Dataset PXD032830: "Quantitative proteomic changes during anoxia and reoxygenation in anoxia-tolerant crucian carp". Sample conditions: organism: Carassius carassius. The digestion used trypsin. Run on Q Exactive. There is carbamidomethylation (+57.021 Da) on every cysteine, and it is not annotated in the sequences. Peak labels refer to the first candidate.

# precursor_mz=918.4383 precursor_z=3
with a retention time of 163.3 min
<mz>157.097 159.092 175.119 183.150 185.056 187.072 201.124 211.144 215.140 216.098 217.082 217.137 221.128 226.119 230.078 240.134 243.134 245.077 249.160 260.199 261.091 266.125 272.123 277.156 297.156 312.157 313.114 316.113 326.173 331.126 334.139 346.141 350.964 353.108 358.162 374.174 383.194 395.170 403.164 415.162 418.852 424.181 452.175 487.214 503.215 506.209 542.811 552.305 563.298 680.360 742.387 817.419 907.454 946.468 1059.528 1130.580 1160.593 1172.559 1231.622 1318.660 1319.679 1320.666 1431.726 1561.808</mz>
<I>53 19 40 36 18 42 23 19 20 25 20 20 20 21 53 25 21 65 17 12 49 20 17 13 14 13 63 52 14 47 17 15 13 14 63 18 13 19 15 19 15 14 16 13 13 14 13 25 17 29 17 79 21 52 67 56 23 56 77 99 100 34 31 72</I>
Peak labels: y2 = 260.199, y4 = 552.305, y5 = 680.360, y6 = 817.419, y7 = 946.468, y9 = 1130.580, y10 = 1231.622, y11 = 1318.660, y12 = 1431.726, b2 = 157.097, b3 = 272.123, b5 = 487.214, internal-DNT-H2O = 313.114, internal-ADE = 316.113, internal-DNT = 331.126, internal-FAD = 334.139, internal-DEL = 358.162, internal-ELM = 374.174, internal-EHQ = 395.170, internal-ELME = 503.215
Ranking:
1) GVDNTFADELMELSTALEHQEYIK, probability 99%
Mods: none
Monoisotopic mass: 2752.2902 Da
Backbone bonds with an ion: 12 of 23
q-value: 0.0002
Residues the ladder does not order: G1-V2, N4-T5, F6-E12, A16-L17, E21-Y22, I23-K24